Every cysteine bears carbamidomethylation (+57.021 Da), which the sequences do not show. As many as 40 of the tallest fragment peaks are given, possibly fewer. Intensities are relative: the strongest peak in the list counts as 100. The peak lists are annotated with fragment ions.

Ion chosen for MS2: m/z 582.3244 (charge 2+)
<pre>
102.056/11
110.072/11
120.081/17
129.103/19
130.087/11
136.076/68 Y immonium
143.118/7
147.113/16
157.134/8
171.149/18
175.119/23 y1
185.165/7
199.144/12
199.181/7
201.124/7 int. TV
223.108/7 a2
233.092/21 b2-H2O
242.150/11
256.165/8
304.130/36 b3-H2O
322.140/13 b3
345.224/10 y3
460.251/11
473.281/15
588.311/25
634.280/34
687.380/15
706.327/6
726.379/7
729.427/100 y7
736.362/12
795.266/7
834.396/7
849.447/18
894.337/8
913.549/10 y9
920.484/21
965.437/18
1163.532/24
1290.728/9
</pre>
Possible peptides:
  YSALPTVSGLR [0.99]
Mods: none
Molecular formula: C52H86N14O16
Theoretical neutral mass: 1162.6346 Da
Stretches of unproven order: Y1-S2, P5-S8, G9-L10

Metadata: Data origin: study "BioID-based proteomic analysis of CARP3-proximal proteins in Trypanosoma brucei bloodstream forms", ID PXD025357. The sample was sourced from Trypanosoma brucei. Sample details: material: cells; time: bloodstream form. Digested with trypsin. These spectra were measured on Q Exactive. Fragment m/z values are singly charged equivalents where a charge could be assigned, and as recorded otherwise.